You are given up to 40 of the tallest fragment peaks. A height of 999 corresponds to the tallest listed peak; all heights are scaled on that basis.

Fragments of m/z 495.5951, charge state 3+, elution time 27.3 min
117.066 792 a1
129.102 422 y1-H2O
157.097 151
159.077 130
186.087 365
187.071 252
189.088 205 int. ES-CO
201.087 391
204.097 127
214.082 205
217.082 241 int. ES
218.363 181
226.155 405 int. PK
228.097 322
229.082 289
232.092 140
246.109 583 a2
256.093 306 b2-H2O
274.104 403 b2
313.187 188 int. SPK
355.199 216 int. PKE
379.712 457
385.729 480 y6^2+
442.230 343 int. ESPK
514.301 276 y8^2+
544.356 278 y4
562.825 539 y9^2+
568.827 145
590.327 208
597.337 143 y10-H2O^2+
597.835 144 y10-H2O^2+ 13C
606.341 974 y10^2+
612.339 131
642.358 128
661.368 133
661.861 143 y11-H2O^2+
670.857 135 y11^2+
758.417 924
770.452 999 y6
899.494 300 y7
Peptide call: [+57.0215]-SESPKEPEQLRK, probability 0.45 / SE[+57.0215]SPKEPEQLRK, probability 0.35
Precursor neutral mass: 1483.763 Da

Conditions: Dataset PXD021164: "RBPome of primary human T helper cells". Taxon: Homo sapiens. Conditions of this sample: material: CD4+ T helper cells (TH0 culture); treatment: UV crosslinking; extract: oligo-dT RNA interactome capture eluate, RNase treated. Digestion: trypsin. Precursors were fragmented using HCD; instrument: Q Exactive HF.